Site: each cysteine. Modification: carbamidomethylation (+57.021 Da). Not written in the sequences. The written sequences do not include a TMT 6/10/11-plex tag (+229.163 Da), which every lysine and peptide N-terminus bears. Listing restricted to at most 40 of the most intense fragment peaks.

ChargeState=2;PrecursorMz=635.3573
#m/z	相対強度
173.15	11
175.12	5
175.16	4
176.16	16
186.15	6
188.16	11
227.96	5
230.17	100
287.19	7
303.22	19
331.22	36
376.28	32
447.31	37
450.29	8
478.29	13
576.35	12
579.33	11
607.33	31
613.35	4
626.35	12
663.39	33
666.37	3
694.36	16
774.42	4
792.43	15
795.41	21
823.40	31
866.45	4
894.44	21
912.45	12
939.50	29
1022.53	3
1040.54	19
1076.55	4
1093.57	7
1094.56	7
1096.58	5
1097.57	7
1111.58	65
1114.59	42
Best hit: TFESEAK
ID confidence: very high
Mods: only the fixed ones
Calculated monoisotopic mass: 1268.7018 Da
Share of listed intensity explained: 67%
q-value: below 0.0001
Taxon: Drosophila melanogaster
Measured neutral mass: 1268.700 Da
Stretches of unproven order: none
Fragment ions: tag ion (230.17); a(1) (303.22); b(1) (331.22); y(1) (376.28); y(2) (447.31); a(2) (450.29); b(2) (478.29); y(3) (576.35); a(3) (579.33); b(3) (607.33); precursor-H2O^2+ (626.35); y(4) (663.39); a(4) (666.37); b(4) (694.36); y(5)-H2O (774.42); y(5) (792.43); a(5) (795.41); b(5) (823.40); a(6) (866.45); b(6) (894.44); y(6) (939.50)

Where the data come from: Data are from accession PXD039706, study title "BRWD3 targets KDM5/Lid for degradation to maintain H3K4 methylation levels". Species of origin: Drosophila melanogaster. Recorded for this sample: material: embryos; time: 18-24 h after egg laying; extract: anti-HA immunoprecipitation; mixed conditions: BRWD3-HA IP and Oregon-R control IP, 3 replicates each. Proteolysis was carried out with trypsin. Run on Orbitrap Fusion, fragmented with HCD.